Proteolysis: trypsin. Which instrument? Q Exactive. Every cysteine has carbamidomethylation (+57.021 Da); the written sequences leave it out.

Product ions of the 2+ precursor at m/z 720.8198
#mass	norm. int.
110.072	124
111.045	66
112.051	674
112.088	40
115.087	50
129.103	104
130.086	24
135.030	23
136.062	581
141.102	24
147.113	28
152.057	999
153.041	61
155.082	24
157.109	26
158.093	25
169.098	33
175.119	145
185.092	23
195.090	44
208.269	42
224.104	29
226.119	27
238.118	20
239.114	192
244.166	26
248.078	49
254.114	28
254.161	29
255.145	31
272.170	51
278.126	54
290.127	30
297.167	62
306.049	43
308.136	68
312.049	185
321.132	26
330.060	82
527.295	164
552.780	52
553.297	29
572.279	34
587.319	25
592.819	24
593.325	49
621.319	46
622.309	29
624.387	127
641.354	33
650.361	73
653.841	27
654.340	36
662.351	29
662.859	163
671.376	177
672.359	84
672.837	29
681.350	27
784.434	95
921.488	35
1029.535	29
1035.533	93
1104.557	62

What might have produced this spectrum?
THS[+79.9663]NHGSIPGTPR [99%]

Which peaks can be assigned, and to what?
175.12 (y(1)) | 272.17 (y(2)) | 527.30 (y(5)) | 784.43 (y(8)) | 921.49 (y(9)) | 1035.53 (y(10)) | 239.11 (b(2)) | 157.11 (y(1)-H2O) | 158.09 (y(1)-NH3) | 254.16 (y(2)-H2O) | 255.15 (y(2)-NH3) | 1104.56 (y(11)-H3PO4) | 552.78 (y(11)-H3PO4++) | 621.32 (y(12)-H3PO4++) | 308.14 (b(3)-H3PO4) | 110.07 (H immonium) | 112.09 (R-NH3 immonium)

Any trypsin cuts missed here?
The peptide contains none.

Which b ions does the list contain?
b2.